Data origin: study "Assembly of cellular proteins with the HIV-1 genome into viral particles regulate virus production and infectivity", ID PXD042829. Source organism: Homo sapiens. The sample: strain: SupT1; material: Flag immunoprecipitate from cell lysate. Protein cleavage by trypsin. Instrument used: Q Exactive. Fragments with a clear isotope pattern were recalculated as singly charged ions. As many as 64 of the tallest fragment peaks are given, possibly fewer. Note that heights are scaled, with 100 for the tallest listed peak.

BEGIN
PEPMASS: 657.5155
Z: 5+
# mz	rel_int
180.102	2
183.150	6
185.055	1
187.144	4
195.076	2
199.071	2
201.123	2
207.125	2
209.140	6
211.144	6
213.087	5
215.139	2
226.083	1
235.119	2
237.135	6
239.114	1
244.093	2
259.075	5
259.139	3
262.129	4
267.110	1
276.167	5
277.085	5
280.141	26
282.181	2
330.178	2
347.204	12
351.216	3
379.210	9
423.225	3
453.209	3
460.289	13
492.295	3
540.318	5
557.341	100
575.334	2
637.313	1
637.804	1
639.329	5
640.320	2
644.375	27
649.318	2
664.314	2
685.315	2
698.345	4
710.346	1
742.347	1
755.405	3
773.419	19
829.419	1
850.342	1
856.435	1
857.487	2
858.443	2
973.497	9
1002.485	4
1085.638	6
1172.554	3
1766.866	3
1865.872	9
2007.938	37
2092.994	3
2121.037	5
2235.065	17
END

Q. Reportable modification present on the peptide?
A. Modified: yes (oxidation on M6 and oxidation on M22).

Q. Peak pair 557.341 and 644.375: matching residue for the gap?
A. The distance between the peaks is 87.034, which fits the residue mass of serine (S), 87.032.

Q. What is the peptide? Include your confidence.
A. AAHVLM(+15.99)PHESTVEHTHVDINEM(+15.99)ESPLATR - confident

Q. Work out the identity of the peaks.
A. 183.150 int PL-CO, 201.123 int TV, 207.125 int PH-CO, 209.140 int HV-CO, 211.144 int PL, 226.083 int NE-H2O, 235.119 int PH, 237.135 int HV, 239.114 int HT, 244.093 int NE, 259.075 int EM(+15.99)-H2O, 259.139 y2-NH3, 262.129 b3-H2O, 267.110 int HE, 276.167 y2, 277.085 int EM(+15.99), 280.141 b3, 282.181 int PLA, 330.178 y3-NH3, 347.204 y3, 351.216 a4, 379.210 b4, 453.209 int THVD, 460.289 y4, 492.295 b5, 540.318 y5-NH3, 557.341 y5, 575.334 b6-CH4SO, 639.329 b6, 644.375 y6, 755.405 y7-H2O, 773.419 y7, 1002.485 b9, 1172.554 b11-H2O, 1865.872 y16, 2007.938 b18, 2121.037 b19, 2235.065 b20

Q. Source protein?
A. Cytosolic purine 5'-nucleotidase (NT5C2, P49902), residues 479 to 507.

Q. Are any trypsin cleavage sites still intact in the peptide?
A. No, none.

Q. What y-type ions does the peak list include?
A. y2, y3, y4, y5, y6, y7 and y16.

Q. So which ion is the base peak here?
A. What appears at m/z 557.341 is y5, namely the last 5 residues (PLATR), charge 1+.